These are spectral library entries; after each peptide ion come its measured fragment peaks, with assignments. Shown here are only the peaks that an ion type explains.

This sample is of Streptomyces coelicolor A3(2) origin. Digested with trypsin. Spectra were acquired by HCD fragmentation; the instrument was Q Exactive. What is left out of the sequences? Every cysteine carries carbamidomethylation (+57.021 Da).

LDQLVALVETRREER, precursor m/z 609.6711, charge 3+
[101.071,72] [imm(Q)] [112.086,15] [imm(R-NH3)] [157.107,16] [y1-H2O+] [175.118,100] [y1+] [201.121,33] [a2+] [229.116,45] [b2+]
[284.194,16] [int LVA] [304.159,30] [y2+] [357.174,59] [b3+] [594.323,15] [y9++] [621.331,25] [y10-NH3++] [629.841,38] [y10++]
[670.370,22] [y11-H2O++] [670.868,38] [y11-NH3++] [679.376,73] [y11++] [727.406,18] [y12-NH3++] [735.912,38] [y12++] [791.438,28] [y13-NH3++]
[799.945,24] [y13++] [848.945,21] [y14-NH3++] [857.455,33] [y14++]
Match confidence: almost certain, 99%

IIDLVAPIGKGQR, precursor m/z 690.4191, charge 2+
[143.117,7] [int VA-CO] [171.112,6] [int VA] [175.118,28] [y1+] [185.164,5] [int LV-CO] [199.179,39] [a2+] [201.122,23] [int ID-CO]
[213.159,6] [int LV] [227.174,17] [b2+] [229.117,23] [int ID] [328.186,23] [int DLV] [342.199,100] [b3+] [360.196,6] [y3+]
[378.229,8] [y7++] [396.260,5] [int PIGK] [399.221,9] [int DLVA] [427.288,18] [a4+] [455.285,11] [b4+] [545.314,9] [y5+]
[577.339,5] [y11++] [658.397,6] [y6+] [755.446,95] [y7+] [809.468,7] [y8-NH3+] [826.482,75] [y8+] [925.549,37] [y9+]
[1038.632,8] [y10+] [1153.653,27] [y11+]
Match confidence: almost certain, 99%